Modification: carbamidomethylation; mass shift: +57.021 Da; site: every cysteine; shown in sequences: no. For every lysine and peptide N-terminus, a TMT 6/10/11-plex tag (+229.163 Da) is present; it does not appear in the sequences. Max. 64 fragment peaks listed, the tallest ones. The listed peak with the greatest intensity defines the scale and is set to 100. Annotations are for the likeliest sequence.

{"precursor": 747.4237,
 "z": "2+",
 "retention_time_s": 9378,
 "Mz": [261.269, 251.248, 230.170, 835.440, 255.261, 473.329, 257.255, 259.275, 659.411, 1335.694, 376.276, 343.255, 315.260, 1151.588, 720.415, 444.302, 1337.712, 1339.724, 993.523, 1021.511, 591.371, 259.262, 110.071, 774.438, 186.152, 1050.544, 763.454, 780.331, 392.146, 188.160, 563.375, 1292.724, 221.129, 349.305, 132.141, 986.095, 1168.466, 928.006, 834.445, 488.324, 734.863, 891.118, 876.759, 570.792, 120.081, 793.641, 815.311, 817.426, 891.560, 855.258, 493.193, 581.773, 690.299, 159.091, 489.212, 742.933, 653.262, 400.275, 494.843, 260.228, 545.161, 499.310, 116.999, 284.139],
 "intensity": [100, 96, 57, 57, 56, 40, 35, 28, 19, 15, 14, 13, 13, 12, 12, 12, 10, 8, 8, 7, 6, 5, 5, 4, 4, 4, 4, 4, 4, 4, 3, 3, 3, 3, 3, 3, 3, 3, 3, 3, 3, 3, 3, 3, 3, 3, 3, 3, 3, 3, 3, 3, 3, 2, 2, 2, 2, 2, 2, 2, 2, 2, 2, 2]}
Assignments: 376.276 = y1, 473.329 = y2, 659.411 = y3, 774.438 = y4, 1050.544 = y6, 1151.588 = y7, 343.255 = b1, 444.302 = b2, 591.371 = b3, 720.415 = b4, 835.440 = b5, 1021.511 = b6, 817.426 = b5-H2O, 315.260 = a1, 563.375 = a3, 993.523 = a6, 392.146 = internal FED, 493.193 = internal TFED, 120.081 = immonium F, 159.091 = immonium W, 230.170 = whole tag
Candidates, best first:
- ITFEDWPK [confident, 99%]
Precursor mass error: -0.2 ppm; Backbone bonds with an ion: 7 of 7; From protein: Glutathione S-transferase sigma 2 (J7IEQ6); Location: 35-42; Taxon: Mytilus galloprovincialis; Stretches of unproven order: none

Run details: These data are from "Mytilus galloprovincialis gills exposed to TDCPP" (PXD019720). Species of origin: Mytilus galloprovincialis. Experimental condition: run type: fraction series; material: gills; mixed conditions: control, solvent control (acetone) and TDCPP 10 µg/L at 7 and 28 days; extract: high pH reversed-phase peptide fraction; fraction: fraction 5. Enzymatic digestion was performed using trypsin. Data acquired on LTQ Orbitrap Elite.